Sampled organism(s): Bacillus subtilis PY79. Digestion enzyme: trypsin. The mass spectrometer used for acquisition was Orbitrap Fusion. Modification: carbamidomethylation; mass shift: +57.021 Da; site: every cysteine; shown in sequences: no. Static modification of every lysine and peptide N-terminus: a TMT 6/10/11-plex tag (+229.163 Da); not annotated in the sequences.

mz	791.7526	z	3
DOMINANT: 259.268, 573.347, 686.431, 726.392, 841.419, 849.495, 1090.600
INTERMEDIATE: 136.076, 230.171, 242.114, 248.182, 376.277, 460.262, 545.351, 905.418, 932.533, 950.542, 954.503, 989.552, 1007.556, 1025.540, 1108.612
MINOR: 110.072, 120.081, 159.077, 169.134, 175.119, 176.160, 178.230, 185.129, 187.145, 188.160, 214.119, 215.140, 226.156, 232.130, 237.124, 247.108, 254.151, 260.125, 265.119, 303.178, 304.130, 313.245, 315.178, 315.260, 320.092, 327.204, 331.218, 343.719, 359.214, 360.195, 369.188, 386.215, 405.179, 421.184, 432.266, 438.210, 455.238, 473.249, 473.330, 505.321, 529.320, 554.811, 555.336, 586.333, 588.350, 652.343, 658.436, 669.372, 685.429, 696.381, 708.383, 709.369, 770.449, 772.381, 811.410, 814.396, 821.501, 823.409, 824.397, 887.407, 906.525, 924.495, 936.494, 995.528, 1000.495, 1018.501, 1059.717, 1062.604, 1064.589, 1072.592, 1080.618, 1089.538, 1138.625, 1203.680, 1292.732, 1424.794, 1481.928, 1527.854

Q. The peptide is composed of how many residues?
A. 20 residues.

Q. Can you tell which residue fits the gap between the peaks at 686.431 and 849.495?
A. Between the peaks lies a gap of 163.064, matching tyrosine (Y), for which the residue mass is 163.063.

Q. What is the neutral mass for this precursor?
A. In daltons, 2372.236, from (m/z − 1.00728) × 3.

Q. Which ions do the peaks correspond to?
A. {"175.119": "y1 +R", "303.178": "y3 +GA", "359.214": "b1 +E", "460.262": "b2 +T", "573.347": "b3 +I", "686.431": "b4 +L", "849.495": "b5 +Y", "950.542": "b6 +T", "1007.556": "b7 +G", "1108.612": "b8 +T", "1292.732": "b10 +IA", "386.215": "y4-64", "473.249": "y5-64", "260.125": "y5-18^2", "586.333": "y6-64", "555.336": "b3-18", "932.533": "b6-18", "989.552": "b7-18", "1090.600": "b8-18", "1203.680": "b9-18", "331.218": "a1", "432.266": "a2", "545.351": "a3", "658.436": "a4", "821.501": "a5", "1080.618": "a8", "159.077": "TG internal", "185.129": "IA internal", "187.145": "TI-28 internal", "215.140": "TI internal", "237.124": "YT-28 internal", "247.108": "YT-18 internal", "265.119": "YT internal", "405.179": "GM(ox)LS internal", "136.076": "immonium Y", "230.171": "whole tag"}

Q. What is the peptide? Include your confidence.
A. ETILYTGTIALNGM(ox)LSM(ox)GAR
Estimated confidence: very high
Other possibilities: none

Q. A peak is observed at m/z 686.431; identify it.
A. The annotation at m/z 686.431 is b4, which stands for the first 4 residues (ETIL), charge 1+.

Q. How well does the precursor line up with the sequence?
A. +3.2 ppm, based on a calculated m/z of 791.7500.

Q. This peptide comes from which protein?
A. Probable NADH-dependent butanol dehydrogenase 1 (yugJ, O05239), residues 242 to 261.